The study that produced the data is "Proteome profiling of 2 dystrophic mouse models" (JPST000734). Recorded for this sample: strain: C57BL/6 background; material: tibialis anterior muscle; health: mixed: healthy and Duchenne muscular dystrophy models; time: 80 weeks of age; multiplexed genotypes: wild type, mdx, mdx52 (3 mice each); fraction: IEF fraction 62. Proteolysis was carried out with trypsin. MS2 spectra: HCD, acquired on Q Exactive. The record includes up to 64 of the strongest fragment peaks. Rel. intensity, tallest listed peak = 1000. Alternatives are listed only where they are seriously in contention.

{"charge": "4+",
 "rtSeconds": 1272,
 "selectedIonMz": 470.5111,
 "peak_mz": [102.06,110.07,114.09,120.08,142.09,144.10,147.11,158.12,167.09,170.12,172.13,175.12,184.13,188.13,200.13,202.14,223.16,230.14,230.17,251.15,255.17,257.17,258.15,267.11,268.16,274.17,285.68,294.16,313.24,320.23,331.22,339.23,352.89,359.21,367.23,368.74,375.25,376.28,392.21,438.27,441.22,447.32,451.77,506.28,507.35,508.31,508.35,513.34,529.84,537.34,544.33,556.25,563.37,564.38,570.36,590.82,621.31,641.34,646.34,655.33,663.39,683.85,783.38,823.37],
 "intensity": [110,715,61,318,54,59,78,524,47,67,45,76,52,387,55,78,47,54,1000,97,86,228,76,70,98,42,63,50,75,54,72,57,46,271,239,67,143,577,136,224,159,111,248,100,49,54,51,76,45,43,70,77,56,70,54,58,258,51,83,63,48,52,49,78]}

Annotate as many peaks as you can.
ion	m/z
y1 +K[TMT6plex]	376.28
y2 +H	513.34
y2^2	257.17
y3 +G	570.36
y3^2	285.68
y5^3 +K[TMT6plex]E	352.89
b1 +[TMT6plex]-E	359.21
b2 +F	506.28
b3 +N[Deamidated]	621.31
b5 +SD	823.37
b6^2 +K[TMT6plex]	590.82
b7^2 +E	655.33
b8^2 +G	683.85
a1	331.22
internal K[TMT6plex]EG	544.33
immonium E	102.06
immonium H	110.07
immonium F	120.08
tag ion	230.17

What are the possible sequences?
[TMT6plex]-EFN[Deamidated]SDK[TMT6plex]EGHK[TMT6plex]
Confidence: 99%

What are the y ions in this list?
y1, y2, y3 and y5.